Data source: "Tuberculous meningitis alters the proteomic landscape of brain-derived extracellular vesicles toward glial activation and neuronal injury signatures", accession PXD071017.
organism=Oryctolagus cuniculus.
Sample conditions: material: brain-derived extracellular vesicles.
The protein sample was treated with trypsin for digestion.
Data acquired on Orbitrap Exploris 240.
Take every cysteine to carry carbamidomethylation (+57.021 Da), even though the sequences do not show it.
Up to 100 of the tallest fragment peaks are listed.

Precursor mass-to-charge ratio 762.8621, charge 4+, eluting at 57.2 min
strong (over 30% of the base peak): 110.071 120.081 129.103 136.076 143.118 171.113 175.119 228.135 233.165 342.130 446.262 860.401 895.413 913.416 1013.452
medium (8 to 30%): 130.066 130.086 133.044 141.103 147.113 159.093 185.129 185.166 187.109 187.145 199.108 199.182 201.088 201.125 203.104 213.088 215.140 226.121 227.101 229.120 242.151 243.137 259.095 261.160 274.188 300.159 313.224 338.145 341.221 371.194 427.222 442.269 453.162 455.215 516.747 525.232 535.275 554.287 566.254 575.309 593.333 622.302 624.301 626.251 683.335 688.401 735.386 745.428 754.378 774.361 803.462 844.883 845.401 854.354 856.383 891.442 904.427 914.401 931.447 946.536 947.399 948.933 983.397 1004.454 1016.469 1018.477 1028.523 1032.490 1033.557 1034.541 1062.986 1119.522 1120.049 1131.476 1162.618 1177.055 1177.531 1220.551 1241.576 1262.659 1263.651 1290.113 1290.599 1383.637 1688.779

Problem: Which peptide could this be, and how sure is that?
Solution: VAGLEPEDLVEAHGTFYTSHCISSLCR
Assignment confidence: 99%
Other candidates: none in contention

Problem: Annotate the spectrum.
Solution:
175.12	y(1)
535.28	y(4)
622.30	y(5)
735.39	y(6)
895.41	y(7)
1032.49	y(8)
516.75	y(8)++
1119.52	y(9)
1220.55	y(10)
1383.64	y(11)
1688.78	y(14)
844.88	y(14)++
913.42	y(15)++
948.93	y(16)++
1013.45	y(17)++
1062.99	y(18)++
1177.06	y(20)++
1241.58	y(21)++
1290.11	y(22)++
860.40	y(22)+++
171.11	b(2)
228.14	b(3)
341.22	b(4)
904.43	y(15)-H2O++
1004.45	y(17)-H2O++
143.12	a(2)
313.22	a(4)
201.09	internal EA
201.13	internal IS
215.14	internal LE-CO
229.12	internal DL
242.15	internal AGL
243.14	internal LE
300.16	internal GLE
342.13	internal PED
371.19	internal AGLE
455.22	internal PEDL
554.29	internal PEDLV
110.07	H immonium
120.08	F immonium
133.04	C(cam) immonium
136.08	Y immonium

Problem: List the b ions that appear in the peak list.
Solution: b2, b3 and b4.

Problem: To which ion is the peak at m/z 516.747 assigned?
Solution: Identity of m/z 516.747: y(8)++ - the last 8 residues (HCISSLCR), charge 2+.

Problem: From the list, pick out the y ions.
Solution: y1, y4, y5, y6, y7, y8, y9, y10, y11, y14, y15, y16, y17, y18, y20, y21 and y22.